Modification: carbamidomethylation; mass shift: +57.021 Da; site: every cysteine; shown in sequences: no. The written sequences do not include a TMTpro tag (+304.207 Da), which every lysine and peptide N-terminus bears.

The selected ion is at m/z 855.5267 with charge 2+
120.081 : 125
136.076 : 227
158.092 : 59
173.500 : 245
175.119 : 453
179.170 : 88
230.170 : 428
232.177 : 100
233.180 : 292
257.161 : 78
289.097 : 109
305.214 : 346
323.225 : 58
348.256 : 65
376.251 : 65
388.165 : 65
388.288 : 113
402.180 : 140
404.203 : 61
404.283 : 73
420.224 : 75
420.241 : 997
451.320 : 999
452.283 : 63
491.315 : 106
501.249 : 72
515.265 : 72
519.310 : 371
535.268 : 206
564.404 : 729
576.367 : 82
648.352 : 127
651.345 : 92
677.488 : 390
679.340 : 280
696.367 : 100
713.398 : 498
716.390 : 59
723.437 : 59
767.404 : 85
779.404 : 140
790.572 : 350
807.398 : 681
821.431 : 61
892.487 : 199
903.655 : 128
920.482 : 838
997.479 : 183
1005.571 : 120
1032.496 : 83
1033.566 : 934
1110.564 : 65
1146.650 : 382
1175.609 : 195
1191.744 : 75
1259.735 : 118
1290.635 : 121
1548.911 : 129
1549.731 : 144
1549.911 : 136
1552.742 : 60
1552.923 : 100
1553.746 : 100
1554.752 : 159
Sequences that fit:
- DVCQLLILK 0.99
Mods: only the fixed ones | Monoisotopic mass: 1709.0407 Da | Explained intensity: 62% | Cleavages seen: 8 of 8 | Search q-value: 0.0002 | Protein match: Growth factor receptor-bound protein 14 (Grb14, O88900) | Neutral mass: 1709.039 Da | Stretches of unproven order: none
What each peak is:
y1: 451.320
b1: 420.241
b6: 1033.566
b5: 920.482
y2: 564.404
b4: 807.398
y3: 677.488
b7: 1146.650
b2: 519.310
y4: 790.572
cleaved tag: 305.214
b3: 679.340
a5: 892.487
CQL internal: 402.180
a4: 779.404
y5: 903.655
a6: 1005.571
b8: 1259.735
CQ internal: 289.097
a2: 491.315
a3: 651.345
y7: 1191.744
CQLL internal: 515.265
VCQL internal: 501.249
VCQ internal: 388.165

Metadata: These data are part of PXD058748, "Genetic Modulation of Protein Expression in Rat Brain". Sample from Rattus norvegicus. Experimental condition: material: whole brain. Enzyme used for proteolysis: trypsin. How were the spectra acquired? On Orbitrap Fusion, using HCD.